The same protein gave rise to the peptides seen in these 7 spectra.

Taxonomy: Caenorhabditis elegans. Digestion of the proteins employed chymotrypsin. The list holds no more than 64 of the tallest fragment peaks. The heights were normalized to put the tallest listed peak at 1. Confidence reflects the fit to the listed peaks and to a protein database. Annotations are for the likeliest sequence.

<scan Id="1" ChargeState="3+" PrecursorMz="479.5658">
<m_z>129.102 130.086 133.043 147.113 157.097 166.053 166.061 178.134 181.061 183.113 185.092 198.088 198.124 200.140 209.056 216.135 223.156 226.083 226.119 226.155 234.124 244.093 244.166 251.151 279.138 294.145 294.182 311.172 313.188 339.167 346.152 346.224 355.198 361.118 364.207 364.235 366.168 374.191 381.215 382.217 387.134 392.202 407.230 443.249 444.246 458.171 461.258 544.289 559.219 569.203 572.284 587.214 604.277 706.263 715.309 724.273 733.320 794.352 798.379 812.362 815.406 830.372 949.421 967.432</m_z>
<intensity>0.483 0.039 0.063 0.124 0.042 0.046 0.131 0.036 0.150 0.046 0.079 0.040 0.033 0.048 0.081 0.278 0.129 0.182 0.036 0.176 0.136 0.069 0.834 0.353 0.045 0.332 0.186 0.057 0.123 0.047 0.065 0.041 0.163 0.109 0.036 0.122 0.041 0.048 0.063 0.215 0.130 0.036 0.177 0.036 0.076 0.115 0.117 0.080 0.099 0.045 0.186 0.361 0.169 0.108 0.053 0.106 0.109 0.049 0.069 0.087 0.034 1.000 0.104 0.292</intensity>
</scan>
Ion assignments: 147.113 is y1 +K | 244.166 is y2 +P | 444.246 is y4 +AE | 604.277 is y5 +C[Carbamidomethyl] | 733.320 is y6 +E | 830.372 is y7 +P | 967.432 is y8 +H | 244.093 is b2 +EN | 129.102 is y1-H2O | 130.086 is y1-NH3 | 226.155 is y2-H2O | 355.198 is y3-H2O | 715.309 is y6-H2O | 812.362 is y7-H2O | 949.421 is y8-H2O | 226.083 is b2-H2O | 339.167 is b3-H2O | 815.406 is b7-H2O | 361.118 is int EC[Carbamidomethyl]A | 364.235 is int LLH | 387.134 is int PEC[Carbamidomethyl] | 458.171 is int PEC[Carbamidomethyl]A | 587.214 is int PEC[Carbamidomethyl]AE | 133.043 is imm(C(cam))
First choice: ENLLHPEC[Carbamidomethyl]AEPK
ID confidence: confident, 99%

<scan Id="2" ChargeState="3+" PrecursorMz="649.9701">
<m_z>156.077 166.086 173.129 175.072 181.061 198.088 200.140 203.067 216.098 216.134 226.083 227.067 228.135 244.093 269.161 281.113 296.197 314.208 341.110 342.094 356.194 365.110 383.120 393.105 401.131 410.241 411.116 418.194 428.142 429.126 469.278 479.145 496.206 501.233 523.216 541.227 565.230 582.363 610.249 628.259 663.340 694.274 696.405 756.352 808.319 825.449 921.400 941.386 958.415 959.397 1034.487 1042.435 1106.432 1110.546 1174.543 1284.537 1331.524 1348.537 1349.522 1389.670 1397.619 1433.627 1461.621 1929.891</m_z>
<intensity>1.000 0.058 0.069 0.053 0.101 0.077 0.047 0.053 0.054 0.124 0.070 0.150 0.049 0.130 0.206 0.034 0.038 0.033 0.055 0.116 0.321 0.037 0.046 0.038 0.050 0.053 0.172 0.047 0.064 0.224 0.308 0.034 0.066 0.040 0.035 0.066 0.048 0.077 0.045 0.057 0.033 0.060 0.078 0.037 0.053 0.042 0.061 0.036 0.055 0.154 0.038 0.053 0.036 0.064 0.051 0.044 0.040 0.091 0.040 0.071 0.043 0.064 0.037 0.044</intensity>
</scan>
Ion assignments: 156.077 is y1 +H | 269.161 is y2 +I | 356.194 is y3 +S | 469.278 is y4 +I | 582.363 is y5 +I | 696.405 is y6 +N | 825.449 is y7 +E | 1174.543 is y10 +SDM[Oxidation] | 1389.670 is y12 +SK | 244.093 is b2 +QD | 1110.546 is y10-CH4SO | 226.083 is b2-H2O | 227.067 is b2-NH3 | 341.110 is b3-H2O | 342.094 is b3-NH3 | 428.142 is b4-H2O | 429.126 is b4-NH3 | 541.227 is b5-H2O | 628.259 is b6-H2O | 756.352 is b7-H2O | 958.415 is b9-H2O | 959.397 is b9-NH3 | 1106.432 is b10-NH3 | 1348.537 is b12-H2O | 1349.522 is b12-NH3 | 1461.621 is b13-H2O | 216.098 is a2 | 175.072 is int DS-CO | 200.140 is int NI-CO | 203.067 is int DS | 216.134 is int SK | 228.135 is int NI | 296.197 is int IIS-H2O | 314.208 is int IIS | 418.194 is int SKSD | 479.145 is int SDM[Oxidation]E
First choice: QDDSLSKSDM[Oxidation]ENIISIH
ID confidence: confident, 99%

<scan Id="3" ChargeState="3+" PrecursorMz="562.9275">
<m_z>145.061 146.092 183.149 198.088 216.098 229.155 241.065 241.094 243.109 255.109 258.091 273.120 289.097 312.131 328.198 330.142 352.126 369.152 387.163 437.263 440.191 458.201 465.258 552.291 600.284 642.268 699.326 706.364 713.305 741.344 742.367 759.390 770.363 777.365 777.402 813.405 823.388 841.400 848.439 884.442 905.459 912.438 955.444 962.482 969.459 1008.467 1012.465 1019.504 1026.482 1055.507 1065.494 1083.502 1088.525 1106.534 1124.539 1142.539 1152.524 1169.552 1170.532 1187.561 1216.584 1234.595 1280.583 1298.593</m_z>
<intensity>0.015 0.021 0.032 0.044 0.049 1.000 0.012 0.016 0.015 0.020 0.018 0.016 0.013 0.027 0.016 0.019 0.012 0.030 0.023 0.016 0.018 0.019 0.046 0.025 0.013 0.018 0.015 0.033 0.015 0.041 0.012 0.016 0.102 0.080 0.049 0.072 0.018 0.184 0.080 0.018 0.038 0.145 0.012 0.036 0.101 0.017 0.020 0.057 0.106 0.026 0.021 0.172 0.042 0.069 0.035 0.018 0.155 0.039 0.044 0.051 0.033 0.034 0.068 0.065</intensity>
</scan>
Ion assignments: 229.155 is y2 +PL | 328.198 is b3 +KAQ | 465.258 is b4 +H | 552.291 is b5 +S | 699.326 is b6 +M[Oxidation] | 770.363 is b7 +A | 841.400 is b8 +A | 912.438 is b9 +A | 969.459 is b10 +G | 1026.482 is b11 +G | 1083.502 is b12 +G | 1170.532 is b13 +S | 1298.593 is b14 +Q | 706.364 is b7-CH4SO | 777.402 is b8-CH4SO | 823.388 is b8-H2O | 848.439 is b9-CH4SO | 905.459 is b10-CH4SO | 962.482 is b11-CH4SO | 1008.467 is b11-H2O | 1019.504 is b12-CH4SO | 1065.494 is b12-H2O | 1106.534 is b13-CH4SO | 1152.524 is b13-H2O | 1234.595 is b14-CH4SO | 1280.583 is b14-H2O | 437.263 is a4 | 742.367 is a7 | 813.405 is a8 | 884.442 is a9 | 1055.507 is a12 | 1142.539 is a13 | 145.061 is int GS | 198.088 is int SQ-H2O | 216.098 is int SQ | 243.109 is int AGGG | 255.109 is int GSQ-H2O | 258.091 is int C[Carbamidomethyl]P | 273.120 is int GSQ | 289.097 is int QC[Carbamidomethyl] | 330.142 is int GGSQ
First choice: KAQHSM[Oxidation]AAAGGGSQC[Carbamidomethyl]PL
ID confidence: confident, 99%

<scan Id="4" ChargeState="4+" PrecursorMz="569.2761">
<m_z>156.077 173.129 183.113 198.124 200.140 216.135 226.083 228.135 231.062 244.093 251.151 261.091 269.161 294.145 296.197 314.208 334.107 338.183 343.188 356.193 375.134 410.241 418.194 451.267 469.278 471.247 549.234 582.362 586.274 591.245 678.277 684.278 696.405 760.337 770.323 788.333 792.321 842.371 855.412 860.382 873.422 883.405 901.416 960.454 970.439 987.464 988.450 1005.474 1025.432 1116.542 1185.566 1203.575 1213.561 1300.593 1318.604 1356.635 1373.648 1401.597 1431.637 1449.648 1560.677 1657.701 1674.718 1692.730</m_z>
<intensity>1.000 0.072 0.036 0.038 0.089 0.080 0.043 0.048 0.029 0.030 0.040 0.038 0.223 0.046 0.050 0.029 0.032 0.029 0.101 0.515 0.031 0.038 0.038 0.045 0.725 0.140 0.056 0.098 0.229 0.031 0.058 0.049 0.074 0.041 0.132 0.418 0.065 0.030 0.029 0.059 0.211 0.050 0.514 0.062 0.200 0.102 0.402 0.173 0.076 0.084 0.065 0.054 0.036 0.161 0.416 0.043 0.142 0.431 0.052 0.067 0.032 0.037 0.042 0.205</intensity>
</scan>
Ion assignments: 156.077 is y1 +H | 269.161 is y2 +I | 356.193 is y3 +S | 469.278 is y4 +I | 582.362 is y5 +I | 696.405 is y6 +N | 343.188 is b2 +RW | 471.247 is b3 +Q | 586.274 is b4 +D | 788.333 is b6 +DS | 901.416 is b7 +L | 988.450 is b8 +S | 1116.542 is b9 +K | 1203.575 is b10 +S | 1318.604 is b11 +D | 1449.648 is b12 +M | 1692.730 is b14 +EN | 251.151 is y2-H2O | 338.183 is y3-H2O | 451.267 is y4-H2O | 684.278 is b5-NH3 | 770.323 is b6-H2O | 883.405 is b7-H2O | 970.439 is b8-H2O | 1185.566 is b10-H2O | 1300.593 is b11-H2O | 1431.637 is b12-H2O | 1560.677 is b13-H2O | 1674.718 is b14-H2O | 760.337 is a6 | 873.422 is a7 | 960.454 is a8 | 198.124 is int SK-H2O | 200.140 is int NI-CO | 216.135 is int SK | 228.135 is int NI | 231.062 is int DD | 244.093 is int QD | 261.091 is int ME | 296.197 is int IIS-H2O | 314.208 is int IIS | 334.107 is int SDM | 375.134 is int MEN | 418.194 is int SKSD
First choice: RWQDDSLSKSDMENIISIH
ID confidence: confident, 99%

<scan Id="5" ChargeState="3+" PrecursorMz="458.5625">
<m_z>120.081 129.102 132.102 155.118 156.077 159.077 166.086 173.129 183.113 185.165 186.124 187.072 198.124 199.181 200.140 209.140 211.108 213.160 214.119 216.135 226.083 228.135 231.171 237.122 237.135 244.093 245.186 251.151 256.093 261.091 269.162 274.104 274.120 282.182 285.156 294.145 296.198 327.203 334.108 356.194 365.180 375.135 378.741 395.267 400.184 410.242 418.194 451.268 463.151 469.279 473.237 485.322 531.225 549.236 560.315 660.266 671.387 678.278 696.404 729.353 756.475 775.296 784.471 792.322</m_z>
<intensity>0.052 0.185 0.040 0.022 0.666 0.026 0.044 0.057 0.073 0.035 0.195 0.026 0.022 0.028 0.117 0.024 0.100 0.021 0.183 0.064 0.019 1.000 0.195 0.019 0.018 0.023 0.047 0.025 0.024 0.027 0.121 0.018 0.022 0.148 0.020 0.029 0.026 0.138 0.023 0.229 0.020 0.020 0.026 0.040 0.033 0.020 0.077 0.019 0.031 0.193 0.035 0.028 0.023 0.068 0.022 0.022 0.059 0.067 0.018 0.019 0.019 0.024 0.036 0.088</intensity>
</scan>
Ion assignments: 156.077 is y1 +H | 269.162 is y2 +I | 356.194 is y3 +S | 469.279 is y4 +I | 696.404 is y6 +NI | 216.135 is b2 +SK | 418.194 is b4 +SD | 549.236 is b5 +M | 678.278 is b6 +E | 792.322 is b7 +N | 251.151 is y2-H2O | 451.268 is y4-H2O | 198.124 is b2-H2O | 285.156 is b3-H2O | 400.184 is b4-H2O | 531.225 is b5-H2O | 660.266 is b6-H2O | 775.296 is b7-NH3 | 334.108 is int SDM | 375.135 is int MEN | 463.151 is int SDME
First choice: SKSDMENIISIH
ID confidence: confident, 98%

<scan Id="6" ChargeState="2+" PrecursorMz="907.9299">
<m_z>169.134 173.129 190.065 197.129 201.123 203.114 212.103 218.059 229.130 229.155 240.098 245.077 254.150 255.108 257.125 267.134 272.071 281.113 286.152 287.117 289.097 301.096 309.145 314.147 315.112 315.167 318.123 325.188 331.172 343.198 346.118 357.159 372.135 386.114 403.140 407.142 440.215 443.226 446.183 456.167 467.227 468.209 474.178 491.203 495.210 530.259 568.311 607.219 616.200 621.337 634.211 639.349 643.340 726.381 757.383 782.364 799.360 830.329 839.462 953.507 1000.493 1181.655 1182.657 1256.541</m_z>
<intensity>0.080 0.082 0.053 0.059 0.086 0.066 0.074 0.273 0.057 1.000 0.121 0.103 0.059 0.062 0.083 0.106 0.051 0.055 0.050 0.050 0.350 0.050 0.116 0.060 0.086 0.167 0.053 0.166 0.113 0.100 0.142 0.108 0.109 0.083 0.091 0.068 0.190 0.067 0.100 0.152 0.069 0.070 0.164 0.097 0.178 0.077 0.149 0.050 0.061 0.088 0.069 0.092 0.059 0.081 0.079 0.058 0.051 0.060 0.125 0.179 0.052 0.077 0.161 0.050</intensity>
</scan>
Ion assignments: 229.155 is y2 +PL | 343.198 is y3 +N | 1181.655 is y12 | 218.059 is b2 +C[Carbamidomethyl]G | 289.097 is b3 +A | 346.118 is b4 +G | 403.140 is b5 +G | 474.178 is b6 +A | 634.211 is b7 +C[Carbamidomethyl] | 830.329 is b9 +PV | 325.188 is y3-H2O | 839.462 is y8-H2O | 456.167 is b6-H2O | 616.200 is b7-H2O | 190.065 is a2 | 318.123 is a4 | 446.183 is a6 | 254.150 is int PVG | 257.125 is int AGGA | 315.167 is int ADK | 357.159 is int C[Carbamidomethyl]PV | 440.215 is int PVGAD | 568.311 is int PVGADK
First choice: C[Carbamidomethyl]GAGGAC[Carbamidomethyl]PVGADKASINPL
ID confidence: confident, 99%

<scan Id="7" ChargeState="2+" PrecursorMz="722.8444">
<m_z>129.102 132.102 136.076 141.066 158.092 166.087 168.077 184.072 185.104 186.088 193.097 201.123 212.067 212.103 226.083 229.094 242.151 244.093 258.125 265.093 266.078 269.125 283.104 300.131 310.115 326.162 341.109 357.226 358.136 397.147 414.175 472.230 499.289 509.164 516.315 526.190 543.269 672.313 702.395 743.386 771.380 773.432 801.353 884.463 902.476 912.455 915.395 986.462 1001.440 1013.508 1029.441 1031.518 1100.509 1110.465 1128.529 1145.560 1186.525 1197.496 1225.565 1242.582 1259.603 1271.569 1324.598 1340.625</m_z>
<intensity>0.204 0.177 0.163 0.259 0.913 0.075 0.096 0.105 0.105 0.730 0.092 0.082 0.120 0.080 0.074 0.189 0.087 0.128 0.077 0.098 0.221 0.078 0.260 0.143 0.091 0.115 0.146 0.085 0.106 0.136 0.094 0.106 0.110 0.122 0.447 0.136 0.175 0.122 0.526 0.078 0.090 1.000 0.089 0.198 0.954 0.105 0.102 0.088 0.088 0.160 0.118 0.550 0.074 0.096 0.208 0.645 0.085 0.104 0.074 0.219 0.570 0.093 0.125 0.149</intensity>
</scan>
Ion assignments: 132.102 is y1 +L | 516.315 is y4 +REV | 702.395 is y5 +W | 773.432 is y6 +A | 902.476 is y7 +E | 1031.518 is y8 +E | 1145.560 is y9 +N | 1259.603 is y10 +N | 186.088 is b2 +NA | 300.131 is b3 +N | 414.175 is b4 +N | 499.289 is y4-NH3 | 884.463 is y7-H2O | 1013.508 is y8-H2O | 1128.529 is y9-NH3 | 1242.582 is y10-NH3 | 168.077 is b2-H2O | 283.104 is b3-NH3 | 397.147 is b4-NH3 | 526.190 is b5-NH3 | 1197.496 is b10-NH3 | 158.092 is a2 | 226.083 is int NE-H2O | 229.094 is int NN | 244.093 is int NE | 258.125 is int AW | 358.136 is int NNE | 472.230 is int WRE | 543.269 is int EAWR
First choice: NANNEEAWREVL
ID confidence: confident, 99%

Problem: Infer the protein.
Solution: Probable holocytochrome-c-type synthase (cchl-1, P53703).

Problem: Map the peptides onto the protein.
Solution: KAQHSMAAAGGGSQCPL (22-38), CGAGGACPVGADKASINPL (51-69), RWQDDSLSKSDMENIISIH (125-143), QDDSLSKSDMENIISIH (127-143), SKSDMENIISIH (132-143), NANNEEAWREVL (144-155), ENLLHPECAEPK (158-169).

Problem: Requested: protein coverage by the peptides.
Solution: In residues: 79 of 280, or 28%.